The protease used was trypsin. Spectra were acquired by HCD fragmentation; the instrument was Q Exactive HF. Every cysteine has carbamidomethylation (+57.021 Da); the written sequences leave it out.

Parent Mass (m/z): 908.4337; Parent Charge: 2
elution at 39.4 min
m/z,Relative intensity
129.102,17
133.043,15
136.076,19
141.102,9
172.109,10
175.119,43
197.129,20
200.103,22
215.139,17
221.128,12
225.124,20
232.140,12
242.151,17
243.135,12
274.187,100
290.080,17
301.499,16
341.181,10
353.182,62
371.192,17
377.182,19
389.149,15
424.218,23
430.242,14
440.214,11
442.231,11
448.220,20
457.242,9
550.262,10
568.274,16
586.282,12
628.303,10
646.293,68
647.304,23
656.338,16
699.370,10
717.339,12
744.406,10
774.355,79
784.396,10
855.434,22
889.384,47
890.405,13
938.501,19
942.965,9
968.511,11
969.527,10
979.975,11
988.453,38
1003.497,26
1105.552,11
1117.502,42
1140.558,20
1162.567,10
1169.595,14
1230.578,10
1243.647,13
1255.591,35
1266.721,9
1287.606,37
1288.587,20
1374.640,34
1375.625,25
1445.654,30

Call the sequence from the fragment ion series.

The precursor m/z of 908.4337 at charge 2+ translates to a neutral mass of 1814.853 Da.

Stepping through the y ions from the C-terminus, beginning from water plus a proton (19.018):
y1 175.119: +156.101 = R
y2 274.187: +99.068 = V
y ion 646.293: +372.106 = a stretch of undetermined residues
y ion 717.339: +71.046 = A
y ion 774.355: +57.016 = G
y ion 889.384: +115.029 = D
y ion 988.453: +99.069 = V
y ion 1117.502: +129.049 = E
y ion 1230.578: +113.076 = L/I
y ion 1287.606: +57.028 = G
y ion 1374.640: +87.034 = S
Interval from the last y ion to the full peptide (MH+): 441.22 = a stretch of undetermined residues

b series (read from the N-terminus; start 1.007, a proton):
b2 243.135: +242.128 = possibly E + L/I, or K + N
b3 371.192: +128.057 = Q
b4 442.231: +71.039 = A
b6 586.282: +144.051 = possibly G + S
b7 699.370: +113.088 = L/I

From these steps alone: <gap 242.128>QASGLEVDGA<gap 372.106>VR. Read L as L or I.

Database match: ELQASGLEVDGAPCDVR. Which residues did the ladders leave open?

242.128 Da is EL, whose residues add up to 242.127.
372.106 Da is PC(cam)D, whose residues add up to 372.110.
Total: 1814.847 Da calculated, 1814.853 Da from the precursor.

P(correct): 0.99
Explained peaks:
133.043 → imm(C(cam))
172.109 → int. QA-CO
175.119 → y1
200.103 → int. QA
215.139 → a2
225.124 → b2-H2O
242.151 → int. LQ
243.135 → b2
274.187 → y2
353.182 → b3-H2O
371.192 → b3
424.218 → b4-H2O
442.231 → b4
568.274 → b6-H2O
586.282 → b6
646.293 → y5
699.370 → b7
717.339 → y6
774.355 → y7
889.384 → y8
988.453 → y9
1117.502 → y10
1230.578 → y11
1287.606 → y12
1374.640 → y13
1445.654 → y14